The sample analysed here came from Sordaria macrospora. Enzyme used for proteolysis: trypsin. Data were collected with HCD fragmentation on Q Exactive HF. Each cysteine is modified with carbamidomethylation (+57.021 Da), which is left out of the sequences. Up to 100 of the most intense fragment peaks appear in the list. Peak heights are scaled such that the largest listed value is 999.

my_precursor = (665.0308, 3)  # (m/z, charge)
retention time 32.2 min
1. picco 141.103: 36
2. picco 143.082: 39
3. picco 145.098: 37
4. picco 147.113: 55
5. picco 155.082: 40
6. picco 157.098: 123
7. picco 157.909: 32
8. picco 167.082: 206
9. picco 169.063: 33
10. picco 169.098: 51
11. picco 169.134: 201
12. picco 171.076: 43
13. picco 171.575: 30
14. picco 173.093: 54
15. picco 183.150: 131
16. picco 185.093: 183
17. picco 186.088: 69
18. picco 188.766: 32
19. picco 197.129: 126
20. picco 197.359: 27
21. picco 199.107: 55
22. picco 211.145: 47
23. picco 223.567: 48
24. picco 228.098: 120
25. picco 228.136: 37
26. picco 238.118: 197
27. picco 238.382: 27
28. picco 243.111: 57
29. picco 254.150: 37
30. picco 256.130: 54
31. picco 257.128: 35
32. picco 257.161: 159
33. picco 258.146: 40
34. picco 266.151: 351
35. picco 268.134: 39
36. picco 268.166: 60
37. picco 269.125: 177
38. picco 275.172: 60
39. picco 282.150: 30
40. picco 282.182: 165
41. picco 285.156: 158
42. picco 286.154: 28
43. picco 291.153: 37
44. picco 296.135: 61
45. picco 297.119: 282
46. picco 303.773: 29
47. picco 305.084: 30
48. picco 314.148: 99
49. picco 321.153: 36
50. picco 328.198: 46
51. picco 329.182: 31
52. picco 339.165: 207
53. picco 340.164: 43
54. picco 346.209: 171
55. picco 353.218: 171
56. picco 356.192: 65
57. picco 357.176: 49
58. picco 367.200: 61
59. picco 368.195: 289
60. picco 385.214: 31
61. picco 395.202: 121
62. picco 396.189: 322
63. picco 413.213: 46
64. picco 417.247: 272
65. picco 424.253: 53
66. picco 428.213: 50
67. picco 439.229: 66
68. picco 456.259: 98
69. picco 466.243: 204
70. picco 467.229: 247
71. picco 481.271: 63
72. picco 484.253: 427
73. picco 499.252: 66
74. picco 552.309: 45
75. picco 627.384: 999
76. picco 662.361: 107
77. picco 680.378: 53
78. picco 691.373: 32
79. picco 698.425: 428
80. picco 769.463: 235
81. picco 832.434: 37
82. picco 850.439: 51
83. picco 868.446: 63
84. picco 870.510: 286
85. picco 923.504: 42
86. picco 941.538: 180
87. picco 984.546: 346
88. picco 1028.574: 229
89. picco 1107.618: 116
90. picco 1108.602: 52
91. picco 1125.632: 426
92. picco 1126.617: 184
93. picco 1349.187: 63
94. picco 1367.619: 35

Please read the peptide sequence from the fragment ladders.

Precursor m/z 665.0308, charge 3+, neutral mass 1992.071 Da.

Take water plus a proton (19.018) as the start and read the y series from the C-terminus:
y1 147.113: +128.095 = K
y2 275.172: +128.059 = Q
y3 346.209: +71.037 = A
y4 417.247: +71.038 = A
y6 627.384: +210.137 = a mass that would fit L/I + P
y7 698.425: +71.041 = A
y8 769.463: +71.038 = A
y9 870.510: +101.047 = T
y10 941.538: +71.028 = A
y11 1028.574: +87.036 = S
y12 1125.632: +97.058 = P
From the last y ion up to MH+: 867.45 = an unassigned stretch

Take a proton (1.007) as the start and read the b series from the N-terminus:
b2 186.088: +185.081 = a mass that would fit A + N, or G + Q
b3 243.111: +57.023 = G
b4 314.148: +71.037 = A
b5 413.213: +99.065 = V
b6 484.253: +71.040 = A
b8 680.378: +196.125 = a mass that would fit P + V
b10 868.446: +188.068 = a mass that would fit G + M, or S + T

Putting the steps together: [185.081 Da]GAVA[196.125 Da][188.068 Da]PSATAA[210.137 Da]AAQK. This is not a full sequence.

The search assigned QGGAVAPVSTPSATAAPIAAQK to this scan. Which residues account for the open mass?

- QG: calculated 185.080, observed 185.081
- PV: calculated 196.121, observed 196.125
- ST: calculated 188.080, observed 188.068
- PI: calculated 210.137, observed 210.137
The whole peptide comes to 1992.064 Da, against 1992.071 measured.

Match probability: 99%
Annotation:
m/z 141.103: int(AP-28)
m/z 143.082: int(AA)
m/z 145.098: int(AT-28)
m/z 147.113: y1
m/z 155.082: int(AT-18)
m/z 157.098: int(PS-28)
m/z 167.082: int(PS-18)
m/z 169.063: b2-17
m/z 169.098: int(AP)
m/z 169.134: int(PV-28)
m/z 173.093: int(AT)
m/z 183.150: int(PI-28)
m/z 185.093: int(PS)
m/z 186.088: b2
m/z 197.129: int(PV)
m/z 199.107: int(TP)
m/z 211.145: int(PI)
m/z 228.136: int(GAV)
m/z 238.118: int(PSA-18)
m/z 243.111: b3
m/z 256.130: int(PSA)
m/z 257.161: y2-18
m/z 258.146: y2-17
m/z 268.166: int(VAP)
m/z 275.172: y2
m/z 282.182: int(API)
m/z 285.156: int(GGAV)
m/z 286.154: a4
m/z 296.135: b4-18
m/z 297.119: b4-17
m/z 314.148: b4
m/z 328.198: y3-18
m/z 329.182: y3-17
m/z 346.209: y3
m/z 353.218: int(AAPI)
m/z 357.176: int(TPSA)
m/z 395.202: b5-18
m/z 396.189: b5-17
m/z 413.213: b5
m/z 417.247: y4
m/z 428.213: int(PSATA)
m/z 456.259: a6
m/z 466.243: b6-18
m/z 467.229: b6-17
m/z 484.253: b6
m/z 499.252: int(PSATAA)
m/z 627.384: y6
m/z 662.361: b8-18
m/z 680.378: b8
m/z 698.425: y7
m/z 769.463: y8
m/z 850.439: b10-18
m/z 868.446: b10
m/z 870.510: y9
m/z 941.538: y10
m/z 1028.574: y11
m/z 1107.618: y12-18
m/z 1108.602: y12-17
m/z 1125.632: y12